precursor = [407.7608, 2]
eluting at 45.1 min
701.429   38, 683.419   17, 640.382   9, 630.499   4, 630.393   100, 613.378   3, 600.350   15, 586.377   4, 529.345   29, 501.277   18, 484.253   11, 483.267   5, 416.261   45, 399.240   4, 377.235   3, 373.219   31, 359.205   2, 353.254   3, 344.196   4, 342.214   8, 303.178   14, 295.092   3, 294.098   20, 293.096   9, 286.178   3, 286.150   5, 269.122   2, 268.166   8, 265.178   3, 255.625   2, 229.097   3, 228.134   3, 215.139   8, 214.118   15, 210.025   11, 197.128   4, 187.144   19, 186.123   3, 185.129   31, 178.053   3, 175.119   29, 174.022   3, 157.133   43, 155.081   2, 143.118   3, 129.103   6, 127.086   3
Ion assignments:
mz,ion
175.119,y1 +R
303.178,y2 +Q
416.261,y3 +L
529.345,y4 +L
265.178,y4²⁺
630.393,y5 +T
701.429,y6 +A
185.129,b2 +LA
286.178,b3 +T
286.150,y2-NH3
683.419,y6-H2O
342.214,y6-H2O²⁺
268.166,b3-H2O
157.133,a2
187.144,int(TL-CO)
197.128,int(TL-H2O)
215.139,int(TL)
Match: LATLLQR
Confidence: 99%
Elemental formula: C36H67N11O10 | Calculated monoisotopic mass: 813.5072 Da | Mass error: -0.2 ppm | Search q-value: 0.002 | Stretches of unproven order: none

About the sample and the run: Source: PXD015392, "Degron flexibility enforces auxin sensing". The sample derives from Arabidopsis thaliana. In vitro reconstitution of auxin-triggered, SCF-TIR1-dependent ubiquitylation of the Arabidopsis AUX/IAA proteins IAA7 and IAA12, analysed by LC-MS to map ubiquitylated lysines. Related experiments use DSBU crosslinking mass spectrometry of TIR1-AUX/IAA complexes with and without auxin. Digest: trypsin. Mass spectrometer used: Q Exactive Plus.